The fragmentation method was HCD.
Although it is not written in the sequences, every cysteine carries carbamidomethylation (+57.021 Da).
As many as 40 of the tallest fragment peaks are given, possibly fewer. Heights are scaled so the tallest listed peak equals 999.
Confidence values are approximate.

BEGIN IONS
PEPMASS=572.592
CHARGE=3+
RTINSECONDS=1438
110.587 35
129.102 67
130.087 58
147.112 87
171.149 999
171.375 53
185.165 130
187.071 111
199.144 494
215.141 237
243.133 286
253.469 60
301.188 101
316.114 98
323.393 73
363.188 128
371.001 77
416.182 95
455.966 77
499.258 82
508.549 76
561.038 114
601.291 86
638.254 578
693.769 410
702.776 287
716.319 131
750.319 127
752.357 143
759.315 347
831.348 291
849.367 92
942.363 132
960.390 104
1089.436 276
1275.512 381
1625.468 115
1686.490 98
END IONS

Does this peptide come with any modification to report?
No reportable modification.

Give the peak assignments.
147.112 is y1 | 363.188 is y3 | 601.291 is y5 | 716.319 is y6 | 831.348 is y7 | 416.182 is y7^2+ | 960.390 is y8 | 1089.436 is y9 | 1275.512 is y11 | 638.254 is y11^2+ | 702.776 is y12^2+ | 759.315 is y13^2+ | 199.144 is b2 | 129.102 is y1-H2O | 130.087 is y1-NH3 | 693.769 is y12-H2O^2+ | 750.319 is y13-H2O^2+ | 171.149 is a2 | 187.071 is EG internal | 215.141 is LE-CO internal | 243.133 is LE internal | 316.114 is EGE internal

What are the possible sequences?
* VVLEGEEEDDHTSEK (confidence 99%)